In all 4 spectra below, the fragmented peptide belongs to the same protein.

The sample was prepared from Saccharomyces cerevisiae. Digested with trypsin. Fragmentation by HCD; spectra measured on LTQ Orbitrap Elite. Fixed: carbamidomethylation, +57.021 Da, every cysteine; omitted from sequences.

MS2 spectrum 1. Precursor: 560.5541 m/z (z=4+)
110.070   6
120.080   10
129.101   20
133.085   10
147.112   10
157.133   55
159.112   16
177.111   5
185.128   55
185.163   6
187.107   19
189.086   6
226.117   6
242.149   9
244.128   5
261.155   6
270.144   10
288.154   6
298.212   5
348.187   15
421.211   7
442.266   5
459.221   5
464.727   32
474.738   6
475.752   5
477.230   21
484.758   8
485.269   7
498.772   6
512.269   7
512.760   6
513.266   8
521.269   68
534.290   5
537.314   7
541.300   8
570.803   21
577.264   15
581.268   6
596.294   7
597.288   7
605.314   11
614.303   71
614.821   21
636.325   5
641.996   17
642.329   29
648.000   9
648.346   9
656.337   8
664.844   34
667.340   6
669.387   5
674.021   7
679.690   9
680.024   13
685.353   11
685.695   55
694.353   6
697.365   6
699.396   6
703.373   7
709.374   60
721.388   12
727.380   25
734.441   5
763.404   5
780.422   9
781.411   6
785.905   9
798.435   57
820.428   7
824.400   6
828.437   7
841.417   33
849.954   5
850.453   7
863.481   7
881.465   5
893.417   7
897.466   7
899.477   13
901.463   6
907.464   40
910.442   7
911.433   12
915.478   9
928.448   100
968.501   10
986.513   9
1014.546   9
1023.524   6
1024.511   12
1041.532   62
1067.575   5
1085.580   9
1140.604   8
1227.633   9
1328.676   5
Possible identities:
1. IALQDKEITSVLSNLHESNK [99%]
Assigned peaks: immonium H = 110.07, y(1)-H2O = 129.10, y(1) = 147.11, a(2) = 157.13, int(SV-CO) = 159.11, b(2) = 185.13, int(SV) = 187.11, int(TS) = 189.09, int(LQ) = 242.15, y(2)-NH3 = 244.13, y(2) = 261.16, int(TSV-H2O) = 270.14, int(TSV) = 288.15, b(3) = 298.21, y(3) = 348.19, y(7)²⁺ = 421.21, y(4)-H2O = 459.22, y(8)²⁺ = 464.73, y(4) = 477.23, int(LQDK) = 485.27, y(9)-H2O²⁺ = 512.27, y(9)-NH3²⁺ = 512.76, y(9)²⁺ = 521.27, b(5) = 541.30, y(10)²⁺ = 570.80, y(16)³⁺ = 605.31, y(17)³⁺ = 648.00, y(12)²⁺ = 664.84, b(6) = 669.39, y(18)³⁺ = 685.70, y(19)³⁺ = 709.37, y(13)²⁺ = 721.39, b(7)-H2O = 780.42, b(7)-NH3 = 781.41, y(14)²⁺ = 785.91, b(7) = 798.44, y(7) = 841.42, y(15)²⁺ = 849.95, y(15)²⁺ isotope = 850.45, y(16)²⁺ = 907.46, y(8)-H2O = 910.44, y(8) = 928.45, y(9)-H2O = 1023.52, y(9)-NH3 = 1024.51, y(9) = 1041.53, y(10) = 1140.60, y(11) = 1227.63, y(12) = 1328.68

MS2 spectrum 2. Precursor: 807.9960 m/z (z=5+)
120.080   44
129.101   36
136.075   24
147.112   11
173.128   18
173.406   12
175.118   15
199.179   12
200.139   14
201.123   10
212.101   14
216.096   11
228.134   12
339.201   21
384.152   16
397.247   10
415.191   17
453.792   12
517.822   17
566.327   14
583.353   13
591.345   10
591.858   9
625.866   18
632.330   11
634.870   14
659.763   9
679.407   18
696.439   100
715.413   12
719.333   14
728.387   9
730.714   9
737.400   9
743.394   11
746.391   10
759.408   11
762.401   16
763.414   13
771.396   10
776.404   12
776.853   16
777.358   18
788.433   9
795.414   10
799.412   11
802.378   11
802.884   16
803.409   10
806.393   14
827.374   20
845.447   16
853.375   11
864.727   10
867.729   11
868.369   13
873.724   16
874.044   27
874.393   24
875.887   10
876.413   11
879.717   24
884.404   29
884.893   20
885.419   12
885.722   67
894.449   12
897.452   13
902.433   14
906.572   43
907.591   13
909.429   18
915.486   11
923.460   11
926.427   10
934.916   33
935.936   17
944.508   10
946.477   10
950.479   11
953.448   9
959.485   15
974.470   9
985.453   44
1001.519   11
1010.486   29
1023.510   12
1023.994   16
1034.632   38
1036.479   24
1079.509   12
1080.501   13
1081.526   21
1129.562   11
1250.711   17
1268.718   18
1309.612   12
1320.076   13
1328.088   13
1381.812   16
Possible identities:
1. KLNLNLPLQFSLPNGDNSTTTNTDQNNATM(+15.99)GEETAKK [99%]
Assigned peaks: immonium F = 120.08, y(1)-H2O = 129.10, y(1) = 147.11, int(SL-CO) = 173.13, int(AK) = 200.14, int(SL) = 201.12, int(PN) = 212.10, int(TN) = 216.10, int(LN) = 228.13, b(3)-NH3 = 339.20, int(PNGD) = 384.15, b(7)²⁺ = 397.25, b(8)²⁺ = 453.79, b(9)²⁺ = 517.82, b(5)-NH3 = 566.33, b(5) = 583.35, b(10)²⁺ = 591.35, b(11)-H2O²⁺ = 625.87, b(11)²⁺ = 634.87, b(6)-NH3 = 679.41, b(6) = 696.44, y(13)²⁺ = 719.33, y(7) = 762.40, y(14)²⁺ = 776.85, y(14)²⁺ isotope = 777.36, b(14)-NH3²⁺ = 788.43, y(15)²⁺ = 827.37, y(24)³⁺ = 853.38, y(16)-NH3²⁺ = 875.89, y(16)²⁺ = 884.40, y(25)³⁺ = 885.72, b(8) = 906.57, y(8) = 909.43, y(17)²⁺ = 934.92, y(9)-CH4SO = 946.48, y(18)-CH4SO²⁺ = 953.45, y(18)²⁺ = 985.45, y(9) = 1010.49, b(9) = 1034.63, y(10) = 1081.53, b(11)-H2O = 1250.71, b(11) = 1268.72, y(12) = 1309.61, y(25)²⁺ = 1328.09, b(12) = 1381.81

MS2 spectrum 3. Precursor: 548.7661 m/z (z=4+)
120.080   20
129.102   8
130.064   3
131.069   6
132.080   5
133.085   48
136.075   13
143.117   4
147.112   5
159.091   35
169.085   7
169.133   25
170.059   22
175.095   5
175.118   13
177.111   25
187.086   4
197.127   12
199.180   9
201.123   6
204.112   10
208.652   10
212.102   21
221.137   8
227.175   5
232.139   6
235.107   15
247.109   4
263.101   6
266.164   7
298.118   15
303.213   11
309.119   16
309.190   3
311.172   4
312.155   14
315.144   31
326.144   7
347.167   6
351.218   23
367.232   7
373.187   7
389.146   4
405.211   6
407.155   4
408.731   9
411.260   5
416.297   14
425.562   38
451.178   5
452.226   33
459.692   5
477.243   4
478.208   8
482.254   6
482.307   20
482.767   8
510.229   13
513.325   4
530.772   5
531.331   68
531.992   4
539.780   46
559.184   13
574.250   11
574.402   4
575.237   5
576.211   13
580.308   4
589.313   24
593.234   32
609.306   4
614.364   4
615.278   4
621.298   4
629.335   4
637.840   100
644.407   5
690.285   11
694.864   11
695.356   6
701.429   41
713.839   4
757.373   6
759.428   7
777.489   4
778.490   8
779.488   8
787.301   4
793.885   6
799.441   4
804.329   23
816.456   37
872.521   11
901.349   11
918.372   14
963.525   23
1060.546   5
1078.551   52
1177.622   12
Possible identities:
1. WQYDPNNPVDFDGLDIKR [99%]
Assigned peaks: immonium F = 120.08, immonium Y = 136.08, immonium W = 159.09, int(PV-CO) = 169.13, y(1) = 175.12, int(PV) = 197.13, y(3)²⁺ = 208.65, int(PN) = 212.10, int(DF-CO) = 235.11, int(DF) = 263.10, y(4)²⁺ = 266.16, b(2)-NH3 = 298.12, y(2) = 303.21, int(NPV) = 311.17, int(PVD) = 312.16, b(2) = 315.14, int(PNN) = 326.14, y(6)²⁺ = 351.22, int(QYD) = 407.16, y(7)²⁺ = 408.73, y(3) = 416.30, y(11)³⁺ = 425.56, b(3) = 478.21, y(9)-H2O²⁺ = 530.77, y(9)²⁺ = 539.78, int(PVDFD) = 574.25, b(4)-NH3 = 576.21, y(10)-H2O²⁺ = 580.31, y(10)²⁺ = 589.31, b(4) = 593.23, y(11)²⁺ = 637.84, y(5) = 644.41, b(5) = 690.29, y(12)²⁺ = 694.86, y(6) = 701.43, b(6)-NH3 = 787.30, b(6) = 804.33, y(7) = 816.46, b(7)-NH3 = 901.35, b(7) = 918.37, y(8) = 963.53, y(9)-H2O = 1060.55, y(9) = 1078.55, y(10) = 1177.62

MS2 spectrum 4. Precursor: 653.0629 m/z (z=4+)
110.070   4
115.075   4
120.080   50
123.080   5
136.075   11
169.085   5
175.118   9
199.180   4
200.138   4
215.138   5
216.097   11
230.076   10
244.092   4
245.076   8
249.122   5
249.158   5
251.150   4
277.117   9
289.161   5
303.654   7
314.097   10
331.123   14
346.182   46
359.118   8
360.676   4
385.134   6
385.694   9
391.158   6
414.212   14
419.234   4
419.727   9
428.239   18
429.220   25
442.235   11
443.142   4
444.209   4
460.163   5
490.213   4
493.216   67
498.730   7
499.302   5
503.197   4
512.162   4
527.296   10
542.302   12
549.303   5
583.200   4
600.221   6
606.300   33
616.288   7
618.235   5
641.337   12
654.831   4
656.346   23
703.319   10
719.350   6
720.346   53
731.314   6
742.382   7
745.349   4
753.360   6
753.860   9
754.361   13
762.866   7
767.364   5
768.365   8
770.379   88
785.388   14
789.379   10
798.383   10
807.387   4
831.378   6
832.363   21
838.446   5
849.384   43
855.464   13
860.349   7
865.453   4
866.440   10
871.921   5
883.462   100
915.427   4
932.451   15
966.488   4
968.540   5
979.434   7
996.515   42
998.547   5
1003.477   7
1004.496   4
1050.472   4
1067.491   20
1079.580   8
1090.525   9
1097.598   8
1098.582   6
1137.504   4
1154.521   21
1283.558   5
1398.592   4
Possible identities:
1. YIHLNELLTNDESAFENLM(+15.99)GNR [99%]
Assigned peaks: immonium H = 110.07, immonium F = 120.08, immonium Y = 136.08, y(1) = 175.12, int(LT) = 215.14, int(TN) = 216.10, int(ND) = 230.08, int(NE) = 244.09, int(DE) = 245.08, int(FE-CO) = 249.12, a(2) = 249.16, int(IH) = 251.15, int(FE) = 277.12, y(2) = 289.16, y(5)²⁺ = 303.65, int(TND) = 331.12, y(3) = 346.18, int(NDE) = 359.12, y(6)²⁺ = 360.68, b(6)²⁺ = 385.69, int(FEN) = 391.16, b(3) = 414.21, y(4)-CH4SO = 429.22, b(7)²⁺ = 442.24, int(LTND) = 444.21, int(TNDE) = 460.16, y(8)-NH3²⁺ = 490.21, y(4) = 493.22, y(8)²⁺ = 498.73, a(4) = 499.30, b(4) = 527.30, y(5)-CH4SO = 542.30, b(9)²⁺ = 549.30, y(5) = 606.30, b(5) = 641.34, b(11)-H2O²⁺ = 654.83, y(6)-CH4SO = 656.35, y(6)-NH3 = 703.32, b(12)-H2O²⁺ = 719.35, y(6) = 720.35, a(6) = 742.38, b(6)-NH3 = 753.36, b(13)-H2O²⁺ = 762.87, b(6) = 770.38, y(7)-CH4SO = 785.39, b(14)-H2O²⁺ = 798.38, b(14)²⁺ = 807.39, y(7)-H2O = 831.38, y(7)-NH3 = 832.36, y(7) = 849.38, a(7) = 855.46, b(7)-H2O = 865.45, b(7)-NH3 = 866.44, b(15)-H2O²⁺ = 871.92, b(7) = 883.46, y(8)-CH4SO = 932.45, y(8)-NH3 = 979.43, y(9)-NH3 = 1050.47, y(9) = 1067.49, b(9)-H2O = 1079.58, y(10)-CH4SO = 1090.53, b(9) = 1097.60, y(10)-NH3 = 1137.50, y(10) = 1154.52, y(11) = 1283.56, y(12) = 1398.59

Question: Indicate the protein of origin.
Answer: Transcription regulatory protein SNF12 (SNF12, P53628).

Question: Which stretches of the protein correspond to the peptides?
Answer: KLNLNLPLQFSLPNGDNSTTTNTDQNNATMGEETAKK (218-254), WQYDPNNPVDFDGLDIKR (268-285), YIHLNELLTNDESAFENLMGNR (335-356), IALQDKEITSVLSNLHESNK (480-499).

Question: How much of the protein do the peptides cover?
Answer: A total of 97 of 566 residues (17%).